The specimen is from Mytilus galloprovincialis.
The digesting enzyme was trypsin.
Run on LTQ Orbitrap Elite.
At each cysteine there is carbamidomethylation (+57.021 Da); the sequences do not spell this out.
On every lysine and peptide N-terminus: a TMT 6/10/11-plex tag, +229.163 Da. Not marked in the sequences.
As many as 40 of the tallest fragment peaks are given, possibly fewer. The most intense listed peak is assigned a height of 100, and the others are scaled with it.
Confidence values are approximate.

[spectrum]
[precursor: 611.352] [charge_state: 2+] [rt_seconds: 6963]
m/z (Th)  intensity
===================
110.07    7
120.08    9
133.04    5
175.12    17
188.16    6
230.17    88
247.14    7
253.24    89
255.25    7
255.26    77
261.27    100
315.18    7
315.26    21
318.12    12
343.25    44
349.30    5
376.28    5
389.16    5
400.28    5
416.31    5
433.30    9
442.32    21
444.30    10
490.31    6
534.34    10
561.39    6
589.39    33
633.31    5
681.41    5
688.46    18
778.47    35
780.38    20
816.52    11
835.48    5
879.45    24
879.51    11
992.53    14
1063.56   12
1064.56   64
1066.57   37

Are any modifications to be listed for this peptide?
No, there is none to report.

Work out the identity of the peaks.
175.12 -> y1 | 633.31 -> y5 | 780.38 -> y6 | 879.45 -> y7 | 343.25 -> b1 | 442.32 -> b2 | 589.39 -> b3 | 688.46 -> b4 | 816.52 -> b5 | 318.12 -> y2-NH3 | 389.16 -> y3-NH3 | 315.26 -> a1 | 561.39 -> a3 | 120.08 -> imm(F) | 133.04 -> imm(C(cam)) | 230.17 -> tag ion

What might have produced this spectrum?
1) LVFVQACR - very strong, 99%
Apparently also in the isolation window: LTPFTGK, charge 2, m/z 611.38; its peaks: 376.28 -> y1 | 433.30 -> y2 | 444.30 -> b2 | 534.34 -> y3 | 681.41 -> y4 | 778.47 -> y5 | 879.51 -> y6